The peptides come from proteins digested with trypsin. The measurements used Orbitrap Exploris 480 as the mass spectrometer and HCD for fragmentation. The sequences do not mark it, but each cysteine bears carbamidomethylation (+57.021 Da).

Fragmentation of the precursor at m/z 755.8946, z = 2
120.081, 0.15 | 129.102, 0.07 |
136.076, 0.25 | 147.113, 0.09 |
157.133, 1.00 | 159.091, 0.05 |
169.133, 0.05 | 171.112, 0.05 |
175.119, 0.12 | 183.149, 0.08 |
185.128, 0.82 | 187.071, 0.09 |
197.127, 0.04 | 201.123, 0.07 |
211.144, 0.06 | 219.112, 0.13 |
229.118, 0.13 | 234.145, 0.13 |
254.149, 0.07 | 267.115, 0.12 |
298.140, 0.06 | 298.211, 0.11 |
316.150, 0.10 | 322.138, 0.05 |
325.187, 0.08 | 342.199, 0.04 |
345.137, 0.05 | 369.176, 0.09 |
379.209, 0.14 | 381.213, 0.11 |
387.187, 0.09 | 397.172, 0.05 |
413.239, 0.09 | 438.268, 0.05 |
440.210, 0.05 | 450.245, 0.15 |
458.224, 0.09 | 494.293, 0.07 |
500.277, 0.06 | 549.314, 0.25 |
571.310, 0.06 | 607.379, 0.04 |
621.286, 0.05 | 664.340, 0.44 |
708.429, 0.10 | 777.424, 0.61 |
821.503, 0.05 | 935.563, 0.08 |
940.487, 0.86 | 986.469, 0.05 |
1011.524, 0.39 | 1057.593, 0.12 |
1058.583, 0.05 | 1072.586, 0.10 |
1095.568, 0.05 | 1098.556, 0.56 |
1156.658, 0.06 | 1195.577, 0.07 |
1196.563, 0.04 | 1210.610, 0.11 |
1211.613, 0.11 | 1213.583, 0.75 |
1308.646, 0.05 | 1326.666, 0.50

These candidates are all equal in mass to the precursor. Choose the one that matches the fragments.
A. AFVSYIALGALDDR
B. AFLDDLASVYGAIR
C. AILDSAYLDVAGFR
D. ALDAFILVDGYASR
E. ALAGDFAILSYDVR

The answer is C. Ion types: b and y; matched: 2 for A, 2 for B, 15 for C, 3 for D and 3 for E.

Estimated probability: 0.99
Annotated peaks:
y(1) +R	175.119
y(3) +GF	379.209
y(4) +A	450.245
y(5) +V	549.314
y(6) +D	664.340
y(7) +L	777.424
y(8) +Y	940.487
y(9) +A	1011.524
y(10) +S	1098.556
y(11) +D	1213.583
y(12) +L	1326.666
b(2) +AI	185.128
b(3) +L	298.211
b(4) +D	413.239
b(6) +SA	571.310
y(11)-H2O	1195.577
y(11)-NH3	1196.563
y(12)-H2O	1308.646
a(2)	157.133
internal VA	171.112
internal LD-CO	201.123
internal LD	229.118
internal LDS-H2O	298.140
internal LDS	316.150
internal SAY	322.138
internal LDSA	387.187
immonium F	120.081
immonium Y	136.076